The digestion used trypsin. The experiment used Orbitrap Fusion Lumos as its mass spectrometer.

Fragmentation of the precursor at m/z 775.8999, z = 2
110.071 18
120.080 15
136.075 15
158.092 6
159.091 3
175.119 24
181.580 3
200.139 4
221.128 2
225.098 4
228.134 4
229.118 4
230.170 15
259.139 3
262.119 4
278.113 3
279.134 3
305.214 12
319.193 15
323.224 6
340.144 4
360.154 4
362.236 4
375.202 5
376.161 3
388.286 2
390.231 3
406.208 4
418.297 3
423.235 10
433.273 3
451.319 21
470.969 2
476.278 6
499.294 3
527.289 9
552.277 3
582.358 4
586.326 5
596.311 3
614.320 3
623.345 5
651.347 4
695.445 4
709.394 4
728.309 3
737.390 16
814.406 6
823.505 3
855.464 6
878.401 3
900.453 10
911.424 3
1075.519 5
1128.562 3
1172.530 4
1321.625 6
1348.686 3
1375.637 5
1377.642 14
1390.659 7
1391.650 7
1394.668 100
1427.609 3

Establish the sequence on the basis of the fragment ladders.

The precursor has m/z 775.8999 and charge 2+, which gives a neutral mass of 1549.785 Da.

From the C-terminus, the y series, with water plus one proton (19.018) as its origin:
y1 175.119: +156.101 = R
y3 423.235: +248.116 = perhaps F + T (order unknown)
y4 552.277: +129.042 = E
y5 651.347: +99.070 = V
y6 814.406: +163.059 = Y
y8 1075.519: +261.113 = perhaps F + N (order unknown)
From the final y ion to the full peptide (MH+): 475.27 = perhaps G + N, after taking off the terminal +304.21 (order unknown)

b ions, from the N-terminus, starting at a proton (1.007):
b1 362.236: +361.229 = G with the terminal +304.21
b2 476.278: +114.042 = N
b3 623.345: +147.067 = F
b4 737.390: +114.045 = N
b5 900.453: +163.063 = Y
b7 1128.562: +228.109 = perhaps D + L/I, or E + V, or M + P (order unknown)
Spacing between the final b ion and MH+ minus water: 404.22 = an unresolved gap

These steps get as far as (+304.21)-GNFNYVE<gap 248.116>R, leaving the gaps open.

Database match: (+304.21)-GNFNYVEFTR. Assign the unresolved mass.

248.116 = FT (calculated 248.116)
Its calculated mass is 1549.785 Da, and the precursor gives 1549.785.

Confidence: 99%
Labelled peaks:
| m/z | ion |
|---|---|
| 120.080 | immonium F |
| 136.075 | immonium Y |
| 158.092 | y1-17 |
| 175.119 | y1 |
| 259.139 | y2-17 |
| 305.214 | cleaved tag |
| 362.236 | b1 |
| 376.161 | int. NFN |
| 406.208 | y3-17 |
| 423.235 | y3 |
| 476.278 | b2 |
| 552.277 | y4 |
| 623.345 | b3 |
| 651.347 | y5 |
| 709.394 | a4 |
| 737.390 | b4 |
| 814.406 | y6 |
| 900.453 | b5 |
| 911.424 | y7-17 |
| 1075.519 | y8 |
| 1128.562 | b7 |
| 1172.530 | y9-17 |